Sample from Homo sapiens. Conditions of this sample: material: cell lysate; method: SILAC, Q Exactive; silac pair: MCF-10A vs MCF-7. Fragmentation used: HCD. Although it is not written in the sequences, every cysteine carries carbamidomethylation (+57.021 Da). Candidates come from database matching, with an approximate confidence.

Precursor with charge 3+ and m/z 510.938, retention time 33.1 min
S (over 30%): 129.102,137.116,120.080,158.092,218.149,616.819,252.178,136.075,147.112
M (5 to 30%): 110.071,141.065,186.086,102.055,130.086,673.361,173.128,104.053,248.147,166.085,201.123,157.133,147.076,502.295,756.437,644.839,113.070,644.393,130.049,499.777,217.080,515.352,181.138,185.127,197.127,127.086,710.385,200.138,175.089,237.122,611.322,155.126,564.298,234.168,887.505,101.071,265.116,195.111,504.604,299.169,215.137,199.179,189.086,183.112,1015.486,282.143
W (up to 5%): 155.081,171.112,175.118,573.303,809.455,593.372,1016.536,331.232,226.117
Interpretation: NALSEEDKEALIAK
Confidence: 99%
Mods: none
Formula: C65H111N17O25
Calculated monoisotopic mass: 1529.7937 Da
Source protein: Bifunctional glutamate/proline--tRNA ligase (EPRS1, P07814)
Protein positions: 1313-1326
Organism: Homo sapiens
Precursor neutral mass: 1529.792 Da
Stretches of unproven order: N1-A2, E5-K8, A10-L11
Peaks accounted for: 147.112 -> y1, 218.149 -> y2, 331.232 -> y3, 515.352 -> y5, 644.393 -> y6, 573.303 -> y10²⁺, 616.819 -> y11²⁺, 673.361 -> y12²⁺, 186.086 -> b2, 299.169 -> b3, 129.102 -> y1-H2O, 130.086 -> y1-NH3, 200.138 -> y2-H2O, 201.123 -> y2-NH3, 499.777 -> y9-H2O²⁺, 564.298 -> y10-H2O²⁺, 282.143 -> b3-NH3, 158.092 -> a2, 102.055 -> imm E